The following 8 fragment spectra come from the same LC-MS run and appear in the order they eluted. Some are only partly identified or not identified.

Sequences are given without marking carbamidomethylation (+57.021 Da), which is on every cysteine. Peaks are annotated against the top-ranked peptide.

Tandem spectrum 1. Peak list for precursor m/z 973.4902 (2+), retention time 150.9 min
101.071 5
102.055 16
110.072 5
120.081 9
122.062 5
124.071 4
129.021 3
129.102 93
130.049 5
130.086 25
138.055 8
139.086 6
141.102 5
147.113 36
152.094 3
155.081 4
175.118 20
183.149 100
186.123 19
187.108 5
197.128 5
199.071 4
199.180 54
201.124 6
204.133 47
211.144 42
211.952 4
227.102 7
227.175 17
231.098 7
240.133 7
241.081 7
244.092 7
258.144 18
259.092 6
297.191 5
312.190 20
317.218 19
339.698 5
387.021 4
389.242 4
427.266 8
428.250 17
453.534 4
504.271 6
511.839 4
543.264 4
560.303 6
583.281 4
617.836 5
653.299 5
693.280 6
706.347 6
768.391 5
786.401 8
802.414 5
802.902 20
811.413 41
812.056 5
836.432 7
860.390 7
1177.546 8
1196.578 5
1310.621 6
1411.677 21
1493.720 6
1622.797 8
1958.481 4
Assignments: {"Imm-Q": 101.071, "Imm-E": 102.055, "y1-H2O": 129.102, "y1-NH3": 130.086, "y1": 147.113, "y2-H2O": 186.123, "y2-NH3": 187.108, "a2": 199.180, "y2": 204.133, "b2": 227.175, "int. PIT": 312.190, "y3": 317.218, "y4-H2O": 427.266, "y4-NH3": 428.250, "y5": 560.303, "y14-H3PO4 2+": 706.347, "y7-H2O": 768.391, "y7": 786.401, "y16-H3PO4 2+": 811.413, "y14-H3PO4": 1411.677}
Likeliest peptide: LIPITGGNARS[Phospho]PEDQLGK (95%)
Elemental formula: C80H137N24O30P; Error: -0.6 ppm; Cleavages seen: 6 of 17

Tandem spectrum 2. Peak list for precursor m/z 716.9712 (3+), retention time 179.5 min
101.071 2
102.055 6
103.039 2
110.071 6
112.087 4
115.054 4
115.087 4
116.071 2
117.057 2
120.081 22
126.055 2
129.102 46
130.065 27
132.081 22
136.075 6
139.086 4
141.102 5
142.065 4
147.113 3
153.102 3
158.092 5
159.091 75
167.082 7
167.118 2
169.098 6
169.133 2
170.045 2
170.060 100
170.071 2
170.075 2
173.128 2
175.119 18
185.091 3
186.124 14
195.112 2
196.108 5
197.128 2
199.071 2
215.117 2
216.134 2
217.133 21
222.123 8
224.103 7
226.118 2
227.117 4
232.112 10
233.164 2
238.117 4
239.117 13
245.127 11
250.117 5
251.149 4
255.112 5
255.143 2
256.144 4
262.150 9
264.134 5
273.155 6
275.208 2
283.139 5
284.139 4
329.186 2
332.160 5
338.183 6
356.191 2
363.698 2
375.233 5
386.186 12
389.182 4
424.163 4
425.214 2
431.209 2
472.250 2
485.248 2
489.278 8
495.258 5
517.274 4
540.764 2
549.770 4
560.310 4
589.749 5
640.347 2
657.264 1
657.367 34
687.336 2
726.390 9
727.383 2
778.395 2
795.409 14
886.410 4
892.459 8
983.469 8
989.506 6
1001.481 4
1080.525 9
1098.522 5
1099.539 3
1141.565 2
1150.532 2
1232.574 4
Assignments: {"Imm-R-NH3": 112.087, "Imm-F": 120.081, "y1-NH3": 158.092, "Imm-W": 159.091, "y1": 175.119, "y2-NH3": 245.127, "int. SGK-H2O": 255.143, "a2": 256.144, "y2": 262.150, "int. SGK": 273.155, "int. PAN": 283.139, "b2": 284.139, "y6 2+": 329.186, "int. PFS": 332.160, "y7-H3PO4 2+": 363.698, "y3": 375.233, "int. PFSG": 389.182, "b3": 431.209, "y4-NH3": 472.250, "y4": 489.278, "int. PFSGK": 517.274, "y10-H3PO4 2+": 540.764, "y5": 560.310, "y10 2+": 589.749, "y6-NH3": 640.347, "y6": 657.367, "y7-H3PO4": 726.390, "y8-H3PO4": 886.410, "y9-H3PO4": 983.469, "y10-H3PO4": 1080.525}
Likeliest peptide: WPFSGKTS[Phospho]PPCS[Phospho]PANLSR (80%); alternatively WPFSGKT[Phospho]SPPCS[Phospho]PANLSR (10%); alternatively WPFS[Phospho]GKTSPPCS[Phospho]PANLSR (5%)

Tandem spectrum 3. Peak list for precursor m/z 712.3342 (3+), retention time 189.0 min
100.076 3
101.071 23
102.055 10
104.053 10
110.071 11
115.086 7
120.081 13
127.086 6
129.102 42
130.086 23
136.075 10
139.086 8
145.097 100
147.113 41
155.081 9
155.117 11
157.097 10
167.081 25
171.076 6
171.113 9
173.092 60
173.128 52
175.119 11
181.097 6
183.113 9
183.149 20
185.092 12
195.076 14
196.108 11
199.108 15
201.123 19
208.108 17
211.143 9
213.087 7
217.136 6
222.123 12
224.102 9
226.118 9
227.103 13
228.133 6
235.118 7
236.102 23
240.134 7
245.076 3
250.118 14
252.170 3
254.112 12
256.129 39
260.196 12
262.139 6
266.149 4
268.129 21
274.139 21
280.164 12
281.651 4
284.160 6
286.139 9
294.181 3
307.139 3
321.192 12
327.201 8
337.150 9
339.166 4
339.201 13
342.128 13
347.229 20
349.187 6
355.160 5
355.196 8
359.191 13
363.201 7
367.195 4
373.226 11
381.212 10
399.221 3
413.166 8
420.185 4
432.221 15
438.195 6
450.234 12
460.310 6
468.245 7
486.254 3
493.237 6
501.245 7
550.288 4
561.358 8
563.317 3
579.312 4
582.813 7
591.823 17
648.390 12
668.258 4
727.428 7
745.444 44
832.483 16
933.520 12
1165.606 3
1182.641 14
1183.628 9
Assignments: {"y1-H2O": 129.102, "y1-NH3": 130.086, "a2": 145.097, "y1": 147.113, "b2-H2O": 155.081, "b2": 173.092, "b3-H2O": 256.129, "y2": 260.196, "int. PTS-H2O": 268.129, "b3": 274.139, "int. PTS": 286.139, "y3": 347.229, "b4-H2O": 355.196, "int. ATVS": 359.191, "y7 2+": 373.226, "int. PSTL": 399.221, "y4": 460.310, "int. PSTLS": 486.254, "y5": 561.358, "y6": 648.390, "y7-H2O": 727.428, "y7": 745.444, "y8": 832.483, "y9": 933.520}
Likeliest peptide: TATVSS[Phospho]PLTS[Phospho]PTSPSTLSLK (30%); alternatively TATVSSPLT[Phospho]S[Phospho]PTSPSTLSLK (25%); alternatively TATVSS[Phospho]PLT[Phospho]SPTSPSTLSLK (25%); alternatively TATVS[Phospho]SPLTS[Phospho]PTSPSTLSLK (5%)

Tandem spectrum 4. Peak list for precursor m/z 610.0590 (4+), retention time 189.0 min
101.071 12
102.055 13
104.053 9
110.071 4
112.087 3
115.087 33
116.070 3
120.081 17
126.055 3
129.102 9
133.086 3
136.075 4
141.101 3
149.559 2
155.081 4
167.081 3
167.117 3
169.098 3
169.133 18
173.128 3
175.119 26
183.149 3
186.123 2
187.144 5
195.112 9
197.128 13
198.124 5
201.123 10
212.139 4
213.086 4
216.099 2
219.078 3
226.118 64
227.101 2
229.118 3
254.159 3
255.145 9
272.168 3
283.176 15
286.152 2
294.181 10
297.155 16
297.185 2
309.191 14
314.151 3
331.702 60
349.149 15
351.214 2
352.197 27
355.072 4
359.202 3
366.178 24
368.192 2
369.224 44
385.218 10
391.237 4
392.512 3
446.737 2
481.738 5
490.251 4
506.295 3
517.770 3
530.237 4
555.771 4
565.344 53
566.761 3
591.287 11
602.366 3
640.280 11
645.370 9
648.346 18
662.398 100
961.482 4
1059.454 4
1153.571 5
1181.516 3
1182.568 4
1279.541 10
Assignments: {"Imm-Q": 101.071, "Imm-E": 102.055, "Imm-M": 104.053, "Imm-R-NH3": 112.087, "Imm-F": 120.081, "int. AP-CO": 141.101, "int. PP-CO": 167.117, "int. AP": 169.098, "int. PV-CO": 169.133, "y1": 175.119, "int. PP": 195.112, "int. PV": 197.128, "int. PQ-CO": 198.124, "a2": 201.123, "int. SM": 219.078, "int. PQ": 226.118, "b2": 229.118, "y2-H2O": 254.159, "y2-NH3": 255.145, "y2": 272.168, "y5 2+": 283.176, "int. ER": 286.152, "int. PPV": 294.181, "int. APQ": 297.155, "y6 2+": 331.702, "y3-H2O": 351.214, "y3-NH3": 352.197, "b3-NH3": 368.192, "y3": 369.224, "b3": 385.218, "b8-H3PO4 2+": 446.737, "b9-H3PO4 2+": 490.251, "b9-H2O 2+": 530.237, "b10-H3PO4 2+": 555.771, "y5": 565.344, "b11-H3PO4 2+": 591.287, "b11 2+": 640.280, "y6-NH3": 645.370, "b6-H3PO4": 648.346, "y6": 662.398, "b9-H2O": 1059.454, "b11": 1279.541}
Likeliest peptide: VERPPS[Phospho]PFSMAPQASLPPVPPR (98%)
Elemental formula: C107H170N29O32PS; Error: +1.8 ppm; Cleavages seen: 8 of 21

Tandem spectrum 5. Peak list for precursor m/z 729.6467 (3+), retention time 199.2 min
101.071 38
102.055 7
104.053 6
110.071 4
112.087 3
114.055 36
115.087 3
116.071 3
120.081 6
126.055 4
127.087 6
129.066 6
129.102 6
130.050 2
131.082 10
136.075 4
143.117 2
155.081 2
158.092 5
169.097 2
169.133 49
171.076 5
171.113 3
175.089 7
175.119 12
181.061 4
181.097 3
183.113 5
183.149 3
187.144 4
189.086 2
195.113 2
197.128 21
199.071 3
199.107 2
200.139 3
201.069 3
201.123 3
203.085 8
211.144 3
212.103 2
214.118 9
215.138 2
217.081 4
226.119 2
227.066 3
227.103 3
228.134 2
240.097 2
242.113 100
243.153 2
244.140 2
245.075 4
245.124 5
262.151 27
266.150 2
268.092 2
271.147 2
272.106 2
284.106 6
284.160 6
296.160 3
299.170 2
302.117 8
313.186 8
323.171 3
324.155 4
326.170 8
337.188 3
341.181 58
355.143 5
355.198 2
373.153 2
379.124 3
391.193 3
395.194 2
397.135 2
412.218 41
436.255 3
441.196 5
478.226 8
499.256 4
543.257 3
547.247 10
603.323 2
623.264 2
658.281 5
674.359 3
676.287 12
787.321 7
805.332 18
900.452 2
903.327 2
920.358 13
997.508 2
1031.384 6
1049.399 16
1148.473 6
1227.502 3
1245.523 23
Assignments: {"Imm-Q": 101.071, "Imm-E": 102.055, "Imm-M": 104.053, "Imm-R-NH3": 112.087, "b1": 114.055, "int. VA-CO": 143.117, "y1-NH3": 158.092, "int. PV-CO": 169.133, "int. ST-H2O": 171.076, "int. VA": 171.113, "int. AM-CO": 175.089, "y1": 175.119, "int. LP-CO": 183.149, "int. TL-CO": 187.144, "int. ST": 189.086, "int. PV": 197.128, "int. SE-H2O": 199.071, "int. QV-CO": 200.139, "int. AM": 203.085, "int. LP": 211.144, "a2": 214.118, "int. TL": 215.138, "int. SE": 217.081, "int. ED-H2O": 227.066, "int. QV": 228.134, "b2": 242.113, "y2-H2O": 244.140, "int. ED": 245.075, "y2-NH3": 245.124, "y2": 262.151, "int. QVA": 299.170, "a3": 313.186, "b3-H2O": 323.171, "b3-NH3": 324.155, "int. PVE": 326.170, "b3": 341.181, "y6-NH3 2+": 379.124, "y3": 391.193, "b4-NH3": 395.194, "b4": 412.218, "int. PVED": 441.196, "y4": 478.226, "b5": 543.257, "y5-H3PO4": 547.247, "y11-H3PO4 2+": 623.264, "y6-H3PO4": 676.287, "y7-H3PO4": 805.332, "y8-H3PO4": 920.358, "y9-H3PO4": 1049.399, "y10-H3PO4": 1148.473, "y11-H3PO4": 1245.523}
Likeliest peptide: [Acetyl]-AQVAMSTLPVEDEES[Phospho]SESR (98%)
Elemental formula: C85H140N23O40PS; Error: +4.4 ppm; Cleavages seen: 9 of 18

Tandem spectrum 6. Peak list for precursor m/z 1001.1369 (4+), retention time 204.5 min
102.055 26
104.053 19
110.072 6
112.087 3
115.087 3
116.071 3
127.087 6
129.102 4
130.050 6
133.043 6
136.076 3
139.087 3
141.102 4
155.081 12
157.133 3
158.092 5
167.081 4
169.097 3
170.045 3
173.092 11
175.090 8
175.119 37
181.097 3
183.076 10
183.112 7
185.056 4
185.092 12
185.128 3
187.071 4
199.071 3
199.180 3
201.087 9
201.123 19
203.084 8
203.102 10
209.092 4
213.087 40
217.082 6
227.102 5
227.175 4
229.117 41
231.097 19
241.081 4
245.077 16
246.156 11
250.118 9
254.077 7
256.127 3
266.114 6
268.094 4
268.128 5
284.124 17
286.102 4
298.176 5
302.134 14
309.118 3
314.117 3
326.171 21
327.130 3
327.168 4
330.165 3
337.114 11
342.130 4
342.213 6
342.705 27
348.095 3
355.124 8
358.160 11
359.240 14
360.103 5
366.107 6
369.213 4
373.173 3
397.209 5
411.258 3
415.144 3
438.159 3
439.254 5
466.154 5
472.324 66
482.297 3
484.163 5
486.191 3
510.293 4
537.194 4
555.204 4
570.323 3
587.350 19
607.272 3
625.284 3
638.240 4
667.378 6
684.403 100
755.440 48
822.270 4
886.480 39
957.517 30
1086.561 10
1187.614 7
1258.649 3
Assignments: {"Imm-E": 102.055, "Imm-M": 104.053, "Imm-H": 110.072, "Imm-R-NH3": 112.087, "Imm-C(cam)": 133.043, "Imm-Y": 136.076, "int. AP-CO": 141.102, "int. AT-H2O": 155.081, "int. LA-CO": 157.133, "y1-NH3": 158.092, "int. PS-H2O": 167.081, "int. AP": 169.097, "int. AT": 173.092, "int. AM-CO": 175.090, "y1": 175.119, "int. EA-H2O": 183.076, "int. PS": 185.092, "int. LA": 185.128, "int. DA": 187.071, "int. DT-H2O": 199.071, "int. IL-CO": 199.180, "int. EA": 201.087, "a2": 201.123, "int. AM": 203.084, "int. TE-CO": 203.102, "int. EP-H2O": 209.092, "int. PD": 213.087, "int. DT": 217.082, "int. EP": 227.102, "int. IL": 227.175, "b2": 229.117, "int. TE": 231.097, "int. DE": 245.077, "y2": 246.156, "int. APD": 284.124, "int. TEA": 302.134, "int. PDI": 326.171, "a3": 330.165, "int. DEP": 342.130, "y3-NH3": 342.213, "y6 2+": 342.705, "int. PST[Phospho]-H2O": 348.095, "b3": 358.160, "y3": 359.240, "int. DDE": 360.103, "int. PST[Phospho]": 366.107, "int. ATEA": 373.173, "int. APDI": 397.209, "int. PDIL": 439.254, "y4": 472.324, "int. PDILA": 510.293, "y5-NH3": 570.323, "y5": 587.350, "b6-H3PO4": 625.284, "y6-NH3": 667.378, "y6": 684.403, "y7": 755.440, "y8": 886.480, "y9": 957.517, "y10": 1086.561, "y11": 1187.614, "y12": 1258.649}
Likeliest peptide: IDEPST[Phospho]PYHS[Phospho]MMGDDEDACSDTEATEAMAPDILAR (25%); alternatively IDEPS[Phospho]TPYHS[Phospho]MMGDDEDACSDTEATEAMAPDILAR (15%); alternatively IDEPST[Phospho]PYHSMMGDDEDACS[Phospho]DTEATEAMAPDILAR (10%); alternatively IDEPSTPYHS[Phospho]MMGDDEDACS[Phospho]DTEATEAMAPDILAR (5%)

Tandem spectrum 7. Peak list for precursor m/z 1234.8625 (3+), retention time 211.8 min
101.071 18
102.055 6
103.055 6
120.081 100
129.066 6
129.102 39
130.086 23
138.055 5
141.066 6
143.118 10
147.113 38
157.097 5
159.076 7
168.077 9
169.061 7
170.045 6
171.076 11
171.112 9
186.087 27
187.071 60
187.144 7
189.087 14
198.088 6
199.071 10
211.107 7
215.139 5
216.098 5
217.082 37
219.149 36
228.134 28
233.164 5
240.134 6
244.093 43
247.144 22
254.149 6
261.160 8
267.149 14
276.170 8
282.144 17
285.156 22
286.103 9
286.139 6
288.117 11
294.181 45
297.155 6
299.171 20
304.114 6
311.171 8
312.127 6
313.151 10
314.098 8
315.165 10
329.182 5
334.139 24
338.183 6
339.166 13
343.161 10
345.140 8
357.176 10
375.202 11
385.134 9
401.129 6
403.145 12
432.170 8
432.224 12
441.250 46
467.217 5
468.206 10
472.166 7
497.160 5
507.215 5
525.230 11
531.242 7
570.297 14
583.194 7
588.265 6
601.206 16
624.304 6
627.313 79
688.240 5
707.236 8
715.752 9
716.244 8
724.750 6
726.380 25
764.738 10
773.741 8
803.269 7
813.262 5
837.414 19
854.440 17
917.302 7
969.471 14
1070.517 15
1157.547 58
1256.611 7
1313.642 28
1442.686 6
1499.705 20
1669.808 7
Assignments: {"Imm-Q": 101.071, "Imm-E": 102.055, "Imm-F": 120.081, "y1-H2O": 129.102, "y1-NH3": 130.086, "int. GL-CO": 143.118, "y1": 147.113, "int. GV": 157.097, "int. DA-CO": 159.076, "int. GL": 171.112, "int. QG": 186.087, "int. DA": 187.071, "int. TI-CO": 187.144, "a2": 189.087, "int. NT-H2O": 198.088, "b2-H2O": 199.071, "int. TI": 215.139, "int. NT": 216.098, "b2": 217.082, "int. FV-CO": 219.149, "int. VQ": 228.134, "int. IF-CO": 233.164, "int. DQ": 244.093, "int. FV": 247.144, "int. IF": 261.160, "y2-H2O": 276.170, "int. VQG": 285.156, "int. STD-H2O": 286.103, "int. EGV": 286.139, "b3": 288.117, "y2": 294.181, "int. QGL": 299.171, "int. STD": 304.114, "int. NTI-H2O": 311.171, "int. NTI": 329.182, "int. GEF": 334.139, "int. DQV": 343.161, "int. TDQ": 345.140, "int. GLGE": 357.176, "int. FVQ": 375.202, "b4-H2O": 385.134, "b4": 403.145, "int. STDQ": 432.170, "int. FVQG": 432.224, "y3": 441.250, "b5-H3PO4": 472.166, "y4": 570.297, "b6-H3PO4": 601.206, "y5": 627.313, "b7-H3PO4": 688.240, "y6": 726.380, "b8-H3PO4": 803.269, "y7-NH3": 837.414, "y7": 854.440, "b9-H3PO4": 917.302, "y8": 969.471, "y9": 1070.517, "y10": 1157.547, "y11": 1256.611, "y12": 1313.642, "y13": 1442.686, "y14": 1499.705, "y16": 1669.808}
Likeliest peptide: TDADS[Phospho]ESDNSDNNTIFVQGLGEGVSTDQVGEFFK (35%); alternatively TDADSESDNS[Phospho]DNNTIFVQGLGEGVSTDQVGEFFK (30%); alternatively TDADSES[Phospho]DNSDNNTIFVQGLGEGVSTDQVGEFFK (25%); alternatively TDADSESDNSDNNT[Phospho]IFVQGLGEGVSTDQVGEFFK (10%)

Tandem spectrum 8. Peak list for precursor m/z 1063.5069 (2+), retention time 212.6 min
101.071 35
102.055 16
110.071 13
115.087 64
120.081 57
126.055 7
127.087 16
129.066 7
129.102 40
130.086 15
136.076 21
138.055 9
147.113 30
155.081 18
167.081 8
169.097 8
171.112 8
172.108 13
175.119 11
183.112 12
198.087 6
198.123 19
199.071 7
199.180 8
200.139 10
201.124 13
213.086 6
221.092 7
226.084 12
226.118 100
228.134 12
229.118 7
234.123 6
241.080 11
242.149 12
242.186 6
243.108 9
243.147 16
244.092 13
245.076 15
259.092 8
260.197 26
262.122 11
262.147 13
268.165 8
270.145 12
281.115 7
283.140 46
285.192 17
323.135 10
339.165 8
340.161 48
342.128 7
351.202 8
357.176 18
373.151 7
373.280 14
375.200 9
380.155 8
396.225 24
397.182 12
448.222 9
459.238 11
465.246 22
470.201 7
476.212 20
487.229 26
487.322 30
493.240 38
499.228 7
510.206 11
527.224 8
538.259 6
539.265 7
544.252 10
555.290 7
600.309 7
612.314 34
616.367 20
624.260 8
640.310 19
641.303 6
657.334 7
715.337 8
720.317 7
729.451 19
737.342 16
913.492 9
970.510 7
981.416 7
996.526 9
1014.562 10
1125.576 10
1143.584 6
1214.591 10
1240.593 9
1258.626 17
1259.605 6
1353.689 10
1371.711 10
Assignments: {"Imm-Q": 101.071, "Imm-E": 102.055, "Imm-F": 120.081, "y1-H2O": 129.102, "y1-NH3": 130.086, "y1": 147.113, "b2": 171.112, "y2-H2O": 242.186, "y2": 260.197, "b3": 268.165, "int. GPQ": 283.140, "int. IEN-H2O": 339.165, "int. PQN": 340.161, "int. IEN": 357.176, "y3": 373.280, "int. NFI": 375.200, "b4": 396.225, "int. GPQN": 397.182, "int. PQNF": 487.229, "y4": 487.322, "b5-NH3": 493.240, "int. PQNFI": 600.309, "y5": 616.367, "b6-NH3": 640.310, "b6": 657.334, "int. PQNFID": 715.337, "y6": 729.451, "y8-H3PO4": 913.492, "y10-H3PO4": 1143.584, "y11-H3PO4": 1258.626, "y12-H3PO4": 1371.711}
Likeliest peptide: LGPQNFIDETS[Phospho]DIENLLK (80%); alternatively LGPQNFIDET[Phospho]SDIENLLK (20%)

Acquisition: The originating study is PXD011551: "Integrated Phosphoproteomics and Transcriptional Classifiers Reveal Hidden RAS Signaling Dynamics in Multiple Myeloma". Species: Homo sapiens. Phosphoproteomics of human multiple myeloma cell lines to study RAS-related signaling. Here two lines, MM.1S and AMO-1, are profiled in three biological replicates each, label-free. Recorded for this sample: health: multiple myeloma; strain: MM.1S; extract: phosphopeptide enrichment (Fe3+-IMAC). The proteins had been digested by trypsin. Fragmentation was carried out by HCD, with Q Exactive Plus as the instrument.